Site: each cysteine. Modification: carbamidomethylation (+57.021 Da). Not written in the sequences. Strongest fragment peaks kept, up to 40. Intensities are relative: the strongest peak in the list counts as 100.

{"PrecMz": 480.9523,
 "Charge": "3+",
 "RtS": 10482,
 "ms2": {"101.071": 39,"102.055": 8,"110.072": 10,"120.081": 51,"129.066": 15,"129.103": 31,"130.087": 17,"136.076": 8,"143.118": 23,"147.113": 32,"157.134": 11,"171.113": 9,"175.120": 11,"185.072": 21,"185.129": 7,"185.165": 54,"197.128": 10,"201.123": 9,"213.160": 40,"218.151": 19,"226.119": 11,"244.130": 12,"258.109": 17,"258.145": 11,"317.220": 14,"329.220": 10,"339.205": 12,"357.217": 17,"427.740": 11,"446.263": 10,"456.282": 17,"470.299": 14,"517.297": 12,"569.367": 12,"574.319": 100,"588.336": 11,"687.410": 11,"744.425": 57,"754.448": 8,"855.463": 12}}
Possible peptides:
1. VLVSGLQGLGAEVAK (prob. 0.99)
PTMs: none
Calculated mass: 1439.8348 Da
Mass error: +0.2 ppm
Protein's organism: Homo sapiens
Precursor neutral mass: 1439.835 Da
Residues whose order the peaks leave open: V1-L2, V3-G5
Labelled peaks: y6 574.319; y8 744.425; a2 185.165; b2 213.160; immonium Q 101.071; y1 147.113; y1-H2O 129.103; int. GL-CO 143.118; y2 218.151; b5 456.282; int. GAE 258.109; y1-NH3 130.087; int. GA 129.066; y3 317.220; y9-NH3 855.463; y5 517.297; int. VSG 244.130; b6 569.367; int. SGL 258.145; int. VSG-H2O 226.119; y9-H2O^2 427.740; y7 687.410; y4 446.263; int. GL 171.113; y2-NH3 201.123; immonium E 102.055; b8 754.448

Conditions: Organism(s): Homo sapiens. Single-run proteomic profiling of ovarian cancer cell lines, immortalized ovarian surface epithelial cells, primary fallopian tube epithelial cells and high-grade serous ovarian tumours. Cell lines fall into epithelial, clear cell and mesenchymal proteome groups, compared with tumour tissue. Sample conditions: material: high-grade serous ovarian tumour tissue; clinical group: high-grade serous ovarian cancer. Digestion enzyme: trypsin. Note that fragmentation was by HCD.